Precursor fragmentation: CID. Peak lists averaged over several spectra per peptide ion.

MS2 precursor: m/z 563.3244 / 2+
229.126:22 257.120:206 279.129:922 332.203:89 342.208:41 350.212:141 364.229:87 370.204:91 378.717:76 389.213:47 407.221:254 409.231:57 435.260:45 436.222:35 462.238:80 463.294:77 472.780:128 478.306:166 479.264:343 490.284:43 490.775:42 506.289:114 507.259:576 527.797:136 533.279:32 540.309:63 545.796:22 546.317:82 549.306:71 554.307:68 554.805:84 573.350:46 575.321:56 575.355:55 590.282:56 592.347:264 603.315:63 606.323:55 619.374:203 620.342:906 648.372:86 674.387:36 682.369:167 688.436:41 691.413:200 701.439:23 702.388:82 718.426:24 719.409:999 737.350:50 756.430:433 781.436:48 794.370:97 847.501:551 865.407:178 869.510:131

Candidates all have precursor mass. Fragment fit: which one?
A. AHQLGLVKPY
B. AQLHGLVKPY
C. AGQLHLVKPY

Candidate C.

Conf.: 0.99
Fragment matches:
m/z 279.129: y2
m/z 407.221: y3
m/z 506.289: y4
m/z 619.374: y5
m/z 756.430: y6
m/z 378.717: y6++
m/z 869.510: y7
m/z 435.260: y7++
m/z 527.797: y9++
m/z 257.120: b3
m/z 370.204: b4
m/z 507.259: b5
m/z 620.342: b6
m/z 719.409: b7
m/z 847.501: b8
m/z 472.780: b9++
m/z 389.213: y3-H2O
m/z 490.775: y8-NH3++
m/z 603.315: b6-NH3
m/z 702.388: b7-NH3
m/z 229.126: a3
m/z 342.208: a4
m/z 479.264: a5
m/z 592.347: a6
m/z 691.413: a7
m/z 554.307: parent-H2O++
m/z 554.805: parent-NH3++
m/z 350.212: int(HLV)
m/z 364.229: int(LHL)
m/z 436.222: int(GQLH)
m/z 463.294: int(LHLV)
m/z 478.306: int(HLVK)